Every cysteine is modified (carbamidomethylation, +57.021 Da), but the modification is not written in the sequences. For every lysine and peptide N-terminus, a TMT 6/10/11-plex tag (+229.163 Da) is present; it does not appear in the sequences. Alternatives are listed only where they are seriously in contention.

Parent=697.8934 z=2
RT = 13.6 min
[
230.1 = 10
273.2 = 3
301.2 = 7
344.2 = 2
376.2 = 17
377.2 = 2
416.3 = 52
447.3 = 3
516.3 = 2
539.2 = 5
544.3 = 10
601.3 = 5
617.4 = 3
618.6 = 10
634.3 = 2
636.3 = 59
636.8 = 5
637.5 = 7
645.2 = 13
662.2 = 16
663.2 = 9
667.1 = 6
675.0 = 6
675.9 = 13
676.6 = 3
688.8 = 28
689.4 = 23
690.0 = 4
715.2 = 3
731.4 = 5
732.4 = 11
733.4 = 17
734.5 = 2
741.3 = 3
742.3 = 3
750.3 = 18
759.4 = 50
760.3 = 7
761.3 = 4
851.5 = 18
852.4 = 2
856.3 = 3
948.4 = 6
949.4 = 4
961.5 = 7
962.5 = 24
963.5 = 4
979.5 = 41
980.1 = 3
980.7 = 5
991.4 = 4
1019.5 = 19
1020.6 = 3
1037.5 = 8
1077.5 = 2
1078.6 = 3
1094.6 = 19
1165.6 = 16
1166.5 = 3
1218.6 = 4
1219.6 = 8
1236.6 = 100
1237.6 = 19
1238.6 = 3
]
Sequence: ADQTNPYK, confident
Chemical formula: C56[13C]8H101N13[15N]2O19; Monoisotopic mass: 1393.7607 Da; Precursor mass error: +8.3 ppm; Protein: Intermembrane phospholipid transport system binding protein MlaC (mlaC, P0ADV7); Protein's organism: Escherichia coli; Observed mass: 1393.772 Da; Peptide ends: one end was not made by the enzyme; Order taken from the database: none
Marked peaks:
- y3, 636.3
- b2, 416.3
- b5, 759.4
- y6, 979.5
- p-H2O++, 688.8
- y6-NH3, 962.5
- y7, 1094.6
- b7, 1019.5
- y4, 750.3
- y5, 851.5
- y1, 376.2
- y4-NH3, 733.4
- b4, 645.2
- y4-H2O, 732.4
- b3, 544.3
- y6-H2O, 961.5
- b5 isotope, 760.3
- b1, 301.2
- a5, 731.4
- y2, 539.2
- y6-NH3 isotope, 963.5
- b5-H2O, 741.3
- a4, 617.4
- b6, 856.3
- a1, 273.2
- b7 isotope, 1020.6
- y1 isotope, 377.2
- y5 isotope, 852.4
- y4-NH3 isotope, 734.5
- y7-NH3, 1077.5
- a3, 516.3

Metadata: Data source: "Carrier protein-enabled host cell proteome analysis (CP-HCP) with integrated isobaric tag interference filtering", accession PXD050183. The material is from Escherichia coli. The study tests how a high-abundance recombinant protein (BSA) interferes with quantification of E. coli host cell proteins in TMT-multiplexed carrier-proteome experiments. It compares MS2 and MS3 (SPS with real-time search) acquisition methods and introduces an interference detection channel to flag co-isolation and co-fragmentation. Experimental condition: strain: DH5-alpha; material: cell lysate digest; medium: LB broth. The sample was digested using trypsin. Mass spectrometer Orbitrap Fusion, fragmentation CID. MS2 resolution: low (0.5 m/z tolerance).